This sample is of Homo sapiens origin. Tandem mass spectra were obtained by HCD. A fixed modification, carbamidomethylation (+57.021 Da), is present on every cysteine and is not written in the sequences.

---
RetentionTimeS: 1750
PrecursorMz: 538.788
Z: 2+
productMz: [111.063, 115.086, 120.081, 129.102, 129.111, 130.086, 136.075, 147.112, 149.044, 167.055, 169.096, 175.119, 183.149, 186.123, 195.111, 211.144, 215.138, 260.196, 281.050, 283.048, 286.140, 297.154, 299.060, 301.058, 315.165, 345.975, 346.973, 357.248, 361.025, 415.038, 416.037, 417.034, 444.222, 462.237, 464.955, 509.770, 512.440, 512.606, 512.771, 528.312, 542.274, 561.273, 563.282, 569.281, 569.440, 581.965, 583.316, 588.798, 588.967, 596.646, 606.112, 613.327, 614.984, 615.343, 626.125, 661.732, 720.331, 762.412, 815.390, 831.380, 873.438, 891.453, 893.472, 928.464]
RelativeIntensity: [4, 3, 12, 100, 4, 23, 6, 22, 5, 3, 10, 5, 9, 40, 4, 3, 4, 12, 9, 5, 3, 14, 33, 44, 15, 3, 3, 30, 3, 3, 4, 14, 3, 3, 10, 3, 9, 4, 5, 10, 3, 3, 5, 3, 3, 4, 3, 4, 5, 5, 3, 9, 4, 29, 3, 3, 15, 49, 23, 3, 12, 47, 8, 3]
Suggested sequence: GKEFQ[Deamidated]EPLK (moderate, 70%)
What each peak is: 129.10 y1-H2O, 762.41 y6, 891.45 y7, 186.12 b2, 357.25 y3, 615.34 y5, 130.09 y1-NH3, 147.11 y1, 720.33 b6, 315.17 b3, 297.15 b3-H2O, 120.08 imm. F, 873.44 y7-H2O, 260.20 y2, 169.10 b2-NH3, 183.15 internal PL-CO, 462.24 b4, 211.14 internal PL, 444.22 b4-H2O